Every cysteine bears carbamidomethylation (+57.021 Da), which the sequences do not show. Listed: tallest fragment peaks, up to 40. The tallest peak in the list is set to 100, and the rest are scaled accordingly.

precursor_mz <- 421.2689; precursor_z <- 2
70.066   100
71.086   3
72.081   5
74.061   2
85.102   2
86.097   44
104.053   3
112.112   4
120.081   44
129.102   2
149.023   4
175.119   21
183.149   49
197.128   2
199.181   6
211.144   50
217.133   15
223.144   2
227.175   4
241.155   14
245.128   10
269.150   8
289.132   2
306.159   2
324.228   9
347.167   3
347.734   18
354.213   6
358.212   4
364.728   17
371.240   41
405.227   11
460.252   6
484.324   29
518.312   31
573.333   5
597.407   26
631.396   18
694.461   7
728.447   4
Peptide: LPLLVMR
Match probability: 98%
Next best: none
PTMs: none | Precursor mass error: -2.7 ppm | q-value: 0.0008 | Observed mass: 840.523 Da | Order not fixed by the main ion series: none
Peaks accounted for:
m/z 70.066: Imm-P
m/z 72.081: Imm-V
m/z 86.097: Imm-L/I
m/z 104.053: Imm-M
m/z 175.119: y1
m/z 183.149: a2
m/z 199.181: internal LL-CO
m/z 211.144: b2
m/z 227.175: internal LL
m/z 289.132: y2-NH3
m/z 306.159: y2
m/z 324.228: b3
m/z 364.728: y6++
m/z 405.227: y3
m/z 518.312: y4
m/z 631.396: y5
m/z 728.447: y6
Apparently also in the isolation window: FPLIPVR, 2+, precursor 421.27. Ions: b2 245.128, b3 358.212, y3 371.240, y4 484.324, y5 597.407, y6 694.461

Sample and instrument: Species of origin: Dicentrarchus labrax. Experimental condition: material: liver; time: 85 days of feeding. Enzyme used for proteolysis: trypsin. Mass spectrometer used: Q Exactive.